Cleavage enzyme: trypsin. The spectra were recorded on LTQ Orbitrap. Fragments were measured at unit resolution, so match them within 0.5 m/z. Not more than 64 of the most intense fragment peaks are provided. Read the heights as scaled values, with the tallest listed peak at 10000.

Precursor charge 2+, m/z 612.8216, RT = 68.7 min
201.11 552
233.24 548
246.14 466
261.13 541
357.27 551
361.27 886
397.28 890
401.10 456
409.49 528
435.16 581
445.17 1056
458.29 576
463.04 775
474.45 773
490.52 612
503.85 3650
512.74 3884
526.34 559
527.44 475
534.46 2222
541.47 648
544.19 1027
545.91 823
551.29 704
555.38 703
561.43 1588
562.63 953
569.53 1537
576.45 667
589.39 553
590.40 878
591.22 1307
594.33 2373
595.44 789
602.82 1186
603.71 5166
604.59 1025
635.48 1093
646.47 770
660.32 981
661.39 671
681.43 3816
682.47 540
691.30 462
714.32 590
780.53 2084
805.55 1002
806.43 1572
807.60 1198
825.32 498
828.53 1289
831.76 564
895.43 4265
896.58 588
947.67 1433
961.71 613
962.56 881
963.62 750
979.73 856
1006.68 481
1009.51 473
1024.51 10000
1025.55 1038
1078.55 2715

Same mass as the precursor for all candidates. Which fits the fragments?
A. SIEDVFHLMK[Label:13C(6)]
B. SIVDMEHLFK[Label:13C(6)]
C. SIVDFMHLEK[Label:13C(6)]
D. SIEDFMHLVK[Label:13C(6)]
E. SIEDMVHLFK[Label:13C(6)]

(A)
How many b and y ions does each candidate match? 13 for A, 6 for B, 6 for C, 7 for D and 9 for E.

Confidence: near certain
What each peak is:
  201.11 b2
  397.28 y3
  445.17 b4
  503.85 y8-H2O(2+)
  512.74 y8(2+)
  526.34 b5-H2O
  534.46 y4
  544.19 b5
  569.53 y9(2+)
  603.71 parent-H2O(2+)
  681.43 y5
  682.47 y5 M+1
  691.30 b6
  780.53 y6
  828.53 b7
  895.43 y7
  896.58 y7 M+1
  1024.51 y8
  1025.55 y8 M+1